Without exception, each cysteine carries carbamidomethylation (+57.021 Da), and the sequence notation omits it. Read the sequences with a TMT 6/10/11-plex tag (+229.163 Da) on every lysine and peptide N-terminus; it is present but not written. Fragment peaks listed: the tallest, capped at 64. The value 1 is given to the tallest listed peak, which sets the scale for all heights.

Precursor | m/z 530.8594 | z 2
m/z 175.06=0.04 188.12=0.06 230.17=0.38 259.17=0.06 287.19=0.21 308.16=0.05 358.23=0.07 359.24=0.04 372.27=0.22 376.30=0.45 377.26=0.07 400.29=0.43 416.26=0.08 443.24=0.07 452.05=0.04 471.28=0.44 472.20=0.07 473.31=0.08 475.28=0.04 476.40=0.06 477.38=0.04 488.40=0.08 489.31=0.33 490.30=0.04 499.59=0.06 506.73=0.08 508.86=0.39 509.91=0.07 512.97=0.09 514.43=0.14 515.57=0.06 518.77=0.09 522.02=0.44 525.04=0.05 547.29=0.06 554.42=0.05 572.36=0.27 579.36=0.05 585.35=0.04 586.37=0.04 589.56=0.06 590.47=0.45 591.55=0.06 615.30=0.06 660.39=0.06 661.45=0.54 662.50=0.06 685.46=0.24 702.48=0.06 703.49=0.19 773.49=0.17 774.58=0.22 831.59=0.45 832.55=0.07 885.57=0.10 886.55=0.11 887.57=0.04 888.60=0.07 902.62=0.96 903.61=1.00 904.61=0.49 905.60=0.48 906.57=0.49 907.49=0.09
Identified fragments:
m/z 175.06: y1
m/z 514.43: y4
m/z 661.45: y5
m/z 774.58: y6
m/z 287.19: b1
m/z 400.29: b2
m/z 547.29: b3
m/z 660.39: b4
m/z 773.49: b5
m/z 886.55: b6
m/z 259.17: a1
m/z 372.27: a2
m/z 522.02: precursor-18^2
m/z 515.57: y4 13C
m/z 662.50: y5 13C
m/z 887.57: b6 13C
Putative peptide: GLFLLLR (0.98)
PTMs: only the fixed ones
Matched intensity: 24%
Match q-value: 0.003
Precursor neutral mass: 1059.704 Da

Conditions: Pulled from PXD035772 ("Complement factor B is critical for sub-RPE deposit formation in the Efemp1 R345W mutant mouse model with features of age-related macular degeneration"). The sample analysed here came from Mus musculus. The protease used was trypsin. Instrument: Orbitrap Fusion Lumos, CID. Low-resolution MS/MS; allow 0.5 m/z on fragment masses.